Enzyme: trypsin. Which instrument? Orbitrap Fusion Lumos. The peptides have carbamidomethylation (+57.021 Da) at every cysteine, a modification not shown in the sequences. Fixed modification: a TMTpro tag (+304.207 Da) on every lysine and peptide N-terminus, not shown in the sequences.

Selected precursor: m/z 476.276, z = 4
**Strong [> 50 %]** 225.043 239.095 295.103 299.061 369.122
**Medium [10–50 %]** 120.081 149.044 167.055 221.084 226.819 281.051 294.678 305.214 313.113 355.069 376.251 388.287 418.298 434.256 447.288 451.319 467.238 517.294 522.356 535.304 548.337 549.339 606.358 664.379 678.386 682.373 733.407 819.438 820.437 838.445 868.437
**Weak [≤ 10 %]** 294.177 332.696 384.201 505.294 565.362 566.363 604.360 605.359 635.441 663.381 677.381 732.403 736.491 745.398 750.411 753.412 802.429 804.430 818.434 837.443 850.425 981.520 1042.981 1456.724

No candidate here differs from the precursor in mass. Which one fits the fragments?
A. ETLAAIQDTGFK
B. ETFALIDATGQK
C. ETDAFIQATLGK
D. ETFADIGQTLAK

Answer: D (ETFADIGQTLAK). A count of matched b and y ions gives 3 for A, 5 for B, 5 for C and 10 for D.

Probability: 0.99
Ion assignments: 451.32: y1, 522.36: y2, 635.44: y3, 736.49: y4, 434.26: b1, 535.30: b2, 682.37: b3, 753.41: b4, 868.44: b5, 981.52: b6, 517.29: b2-H2O, 850.43: b5-H2O, 120.08: F immonium, 305.21: cleaved tag